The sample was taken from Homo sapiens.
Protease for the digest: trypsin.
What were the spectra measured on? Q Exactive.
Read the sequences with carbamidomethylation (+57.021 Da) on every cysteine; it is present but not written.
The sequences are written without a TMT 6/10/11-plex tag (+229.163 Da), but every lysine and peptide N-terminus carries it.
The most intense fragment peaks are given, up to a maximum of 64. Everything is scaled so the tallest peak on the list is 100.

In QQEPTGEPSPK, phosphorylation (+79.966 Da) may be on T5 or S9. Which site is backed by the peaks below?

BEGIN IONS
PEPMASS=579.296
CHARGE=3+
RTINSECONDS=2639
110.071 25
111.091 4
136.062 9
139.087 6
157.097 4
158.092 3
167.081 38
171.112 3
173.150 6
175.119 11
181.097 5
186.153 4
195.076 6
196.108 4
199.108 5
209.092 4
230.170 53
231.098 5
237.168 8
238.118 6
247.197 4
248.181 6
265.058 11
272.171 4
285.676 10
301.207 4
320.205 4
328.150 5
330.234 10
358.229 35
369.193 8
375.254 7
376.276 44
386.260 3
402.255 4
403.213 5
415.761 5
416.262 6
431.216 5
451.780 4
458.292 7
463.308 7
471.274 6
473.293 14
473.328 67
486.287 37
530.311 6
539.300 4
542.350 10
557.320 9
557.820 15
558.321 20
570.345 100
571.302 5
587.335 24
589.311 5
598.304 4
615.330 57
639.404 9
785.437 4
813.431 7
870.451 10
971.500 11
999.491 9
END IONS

Ion evidence (y4++ at 369.193, b6 at 870.451 and b7 at 999.491) fits S9, not T5. The modification sits at S9, so the peptide is QQEPTGEPS[+79.9663]PK.

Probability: 99%
Fragment ions:
473.328 y2
615.330 b3
230.170 cleaved tag
376.276 y1
486.287 b2
358.229 b1
587.335 a3
265.058 internal PS[+79.9663]
971.500 a7
542.350 y3-H3PO4
330.234 a1
870.451 b6
639.404 y4-H3PO4
999.491 b7
237.168 y2++
369.193 y4++
458.292 a2
813.431 b5
181.097 internal PT-H2O
328.150 internal EPT
199.108 internal PT
785.437 a5
598.304 b3-NH3
320.205 y4-H3PO4++
171.112 internal PT-CO